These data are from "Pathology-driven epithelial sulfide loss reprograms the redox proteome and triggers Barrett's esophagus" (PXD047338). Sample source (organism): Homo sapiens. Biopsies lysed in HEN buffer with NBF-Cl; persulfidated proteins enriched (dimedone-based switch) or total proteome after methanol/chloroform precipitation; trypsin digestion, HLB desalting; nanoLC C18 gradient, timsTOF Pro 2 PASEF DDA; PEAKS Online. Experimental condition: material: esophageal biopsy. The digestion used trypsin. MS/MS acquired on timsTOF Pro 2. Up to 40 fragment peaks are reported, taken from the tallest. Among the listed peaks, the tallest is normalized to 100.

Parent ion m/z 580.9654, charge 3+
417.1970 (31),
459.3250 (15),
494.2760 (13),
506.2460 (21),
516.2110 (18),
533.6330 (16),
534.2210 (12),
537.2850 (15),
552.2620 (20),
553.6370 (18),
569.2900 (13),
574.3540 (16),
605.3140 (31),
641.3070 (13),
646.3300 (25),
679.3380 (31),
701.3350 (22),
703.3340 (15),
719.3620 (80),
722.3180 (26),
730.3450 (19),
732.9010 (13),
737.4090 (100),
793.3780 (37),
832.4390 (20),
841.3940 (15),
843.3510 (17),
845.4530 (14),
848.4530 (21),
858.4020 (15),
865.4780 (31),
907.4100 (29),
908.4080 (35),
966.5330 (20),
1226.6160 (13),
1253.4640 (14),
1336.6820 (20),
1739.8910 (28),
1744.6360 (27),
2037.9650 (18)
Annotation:
459.3250 y4
574.3540 y5
737.4090 y6
865.4780 y7
966.5330 y8
732.9010 y12^2
534.2210 b4
848.4530 y7-17
516.2110 b4-18
858.4020 b7-18
Assignment: EM[+15.9949]KELQTQYDALKK
Confidence: 0.99
Mods: oxidation on M2; Monoisotopic mass: 1739.8764 Da; Error: -1.2 ppm; Explained intensity: 27%; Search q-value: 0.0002; From protein: Unconventional myosin-XVIIIa (MYO18A, Q92614); Residues: 1325-1338; Organism: Homo sapiens; Observed mass: 1739.874 Da; Order not fixed by the main ion series: E1-M2, K3-E4, L5-Q6, A11-K14